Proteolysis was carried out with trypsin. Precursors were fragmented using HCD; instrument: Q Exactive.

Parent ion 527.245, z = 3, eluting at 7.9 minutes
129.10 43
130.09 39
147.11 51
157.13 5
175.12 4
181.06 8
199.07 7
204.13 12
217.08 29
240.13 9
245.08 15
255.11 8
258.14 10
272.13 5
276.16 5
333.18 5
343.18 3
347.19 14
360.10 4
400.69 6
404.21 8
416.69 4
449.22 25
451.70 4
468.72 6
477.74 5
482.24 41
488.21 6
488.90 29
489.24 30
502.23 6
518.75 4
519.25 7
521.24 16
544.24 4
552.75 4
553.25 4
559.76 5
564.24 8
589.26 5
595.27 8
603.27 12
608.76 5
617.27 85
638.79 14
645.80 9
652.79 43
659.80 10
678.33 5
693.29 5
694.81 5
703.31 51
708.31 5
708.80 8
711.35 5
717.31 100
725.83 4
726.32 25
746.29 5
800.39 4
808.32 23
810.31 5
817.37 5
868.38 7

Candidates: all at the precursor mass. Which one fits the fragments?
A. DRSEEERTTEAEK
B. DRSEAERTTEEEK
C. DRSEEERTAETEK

Final answer: A, DRSEEERTTEAEK. For the b and y ions, the match counts are 14 for A, 6 for B and 11 for C.

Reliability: 99%
Ion assignments: 147.11 = y1, 276.16 = y2, 347.19 = y3, 678.33 = y6, 482.24 = y8(2+), 488.90 = y12(3+), 272.13 = b2, 488.21 = b4, 746.29 = b6, 451.70 = b7(2+), 502.23 = b8(2+), 552.75 = b9(2+), 617.27 = b10(2+), 652.79 = b11(2+), 717.31 = b12(2+), 129.10 = y1-H2O, 130.09 = y1-NH3, 258.14 = y2-H2O, 645.80 = y11-H2O(2+), 255.11 = b2-NH3, 544.24 = b9-NH3(2+), 608.76 = b10-NH3(2+), 708.31 = b12-H2O(2+), 708.80 = b12-NH3(2+), 521.24 = precursor-H2O(3+), 199.07 = SE-H2O internal, 217.08 = SE internal, 489.24 = y12(3+) M+1, 553.25 = b9(2+) M+1